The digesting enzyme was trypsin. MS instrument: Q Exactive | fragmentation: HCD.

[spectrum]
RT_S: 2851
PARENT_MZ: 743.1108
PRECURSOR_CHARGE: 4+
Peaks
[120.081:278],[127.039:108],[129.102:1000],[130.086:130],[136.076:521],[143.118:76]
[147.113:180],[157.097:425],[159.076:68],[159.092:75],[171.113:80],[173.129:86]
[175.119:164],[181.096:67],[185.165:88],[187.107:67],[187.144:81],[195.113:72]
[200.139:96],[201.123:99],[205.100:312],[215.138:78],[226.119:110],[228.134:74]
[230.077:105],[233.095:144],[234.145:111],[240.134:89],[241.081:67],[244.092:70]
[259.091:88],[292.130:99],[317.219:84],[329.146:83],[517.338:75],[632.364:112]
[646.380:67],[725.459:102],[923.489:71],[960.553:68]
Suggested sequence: TMEEYQNLDAQDESLNKWKESLGLK
Assignment confidence: 90%
Other possibilities: -
PTMs: none
Formula: C128H201N33O46S
Calculated mass: 2968.4124 Da
Precursor mass error: +0.6 ppm
Matched intensity: 47%
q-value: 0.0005
Measured neutral mass: 2968.414 Da
Peaks accounted for: 129.102 is y1-H2O, 130.086 is y1-NH3, 136.076 is Y immonium, 147.113 is y1, 159.092 is W immonium, 205.100 is a2, 233.095 is b2, 317.219 is y3, 517.338 is y5, 646.380 is y6, 923.489 is y16++, 960.553 is y8